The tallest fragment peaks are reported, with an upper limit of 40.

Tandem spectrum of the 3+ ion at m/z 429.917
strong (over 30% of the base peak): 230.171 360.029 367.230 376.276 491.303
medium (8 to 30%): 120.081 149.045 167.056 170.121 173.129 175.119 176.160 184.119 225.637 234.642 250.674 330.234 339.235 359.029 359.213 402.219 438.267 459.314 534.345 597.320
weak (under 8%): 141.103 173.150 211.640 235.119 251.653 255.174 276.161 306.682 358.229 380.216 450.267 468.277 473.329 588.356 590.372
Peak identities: 376.276 is y1, 491.303 is y2, 590.372 is y3, 367.230 is b1, 184.119 is b1(2+), 468.277 is b2, 234.642 is b2(2+), 597.320 is b3, 402.219 is y5-NH3(2+), 450.267 is b2-H2O, 225.637 is b2-H2O(2+), 339.235 is a1, 230.171 is whole tag
Suggested sequence: [TMT6plex]-HTETVDK[TMT6plex]
Match probability: 99%
Modifications: a TMT 6/10/11-plex tag on the N-terminus and a TMT 6/10/11-plex tag on K7
Elemental formula: C50[13C]8H96N12[15N]2O18
Theoretical neutral mass: 1286.7236 Da
Matched intensity: 57%
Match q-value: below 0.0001
Observed mass: 1286.729 Da

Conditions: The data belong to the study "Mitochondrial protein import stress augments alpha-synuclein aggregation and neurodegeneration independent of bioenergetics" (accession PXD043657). Sample source (organism): Mus musculus. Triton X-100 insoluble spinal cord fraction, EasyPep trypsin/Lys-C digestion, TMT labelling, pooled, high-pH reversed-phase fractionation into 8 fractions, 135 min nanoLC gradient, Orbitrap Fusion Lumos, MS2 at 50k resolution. Experimental condition: material: spinal cord, Triton X-100 insoluble fraction; extract: 0.5% Triton X-100 insoluble fraction. Digestion enzyme: trypsin. The mass spectrometer was Orbitrap Fusion Lumos.